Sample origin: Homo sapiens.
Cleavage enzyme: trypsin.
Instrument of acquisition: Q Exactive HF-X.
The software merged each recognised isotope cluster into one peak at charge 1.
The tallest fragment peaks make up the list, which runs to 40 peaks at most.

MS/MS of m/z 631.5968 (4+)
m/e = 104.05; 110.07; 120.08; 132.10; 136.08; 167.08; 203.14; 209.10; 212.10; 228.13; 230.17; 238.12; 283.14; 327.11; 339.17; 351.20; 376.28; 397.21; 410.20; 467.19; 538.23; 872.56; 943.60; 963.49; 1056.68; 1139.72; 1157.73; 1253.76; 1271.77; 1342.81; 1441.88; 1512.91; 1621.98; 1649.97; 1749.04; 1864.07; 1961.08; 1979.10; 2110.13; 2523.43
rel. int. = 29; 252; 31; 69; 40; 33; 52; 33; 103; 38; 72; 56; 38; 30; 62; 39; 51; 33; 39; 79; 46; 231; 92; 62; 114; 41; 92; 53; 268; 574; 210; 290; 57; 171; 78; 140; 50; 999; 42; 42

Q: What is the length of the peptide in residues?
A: Residues: 20.

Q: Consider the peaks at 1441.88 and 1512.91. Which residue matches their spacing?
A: Difference 71.03, in line with alanine (A) (residue mass 71.04).

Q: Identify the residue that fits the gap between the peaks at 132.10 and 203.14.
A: The gap is 71.04, which matches alanine (A), residue mass 71.04.

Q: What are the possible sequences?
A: {"[TMT6plex]-K[TMT6plex]VADALTNAVAHVDDMPNAL": "99%"}

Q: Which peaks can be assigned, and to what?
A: b15+ = 1979.10, b9+ = 1342.81, b11+ = 1512.91, b8+ = 1271.77, immonium H = 110.07, b4+ = 872.56, b10+ = 1441.88, b12+ = 1649.97, b14+ = 1864.07, b6+ = 1056.68, internal-PN = 212.10, b7+ = 1157.73, b5+ = 943.60, internal-HVDD = 467.19, b13+ = 1749.04, cleaved tag = 230.17, y1+ = 132.10, a12+ = 1621.98, b8-H2O+ = 1253.76, y2+ = 203.14, b15-H2O+ = 1961.08, b16+ = 2110.13, b7-H2O+ = 1139.72, internal-PNA = 283.14, y4-NH3+ = 397.21, internal-AH = 209.10, immonium M = 104.05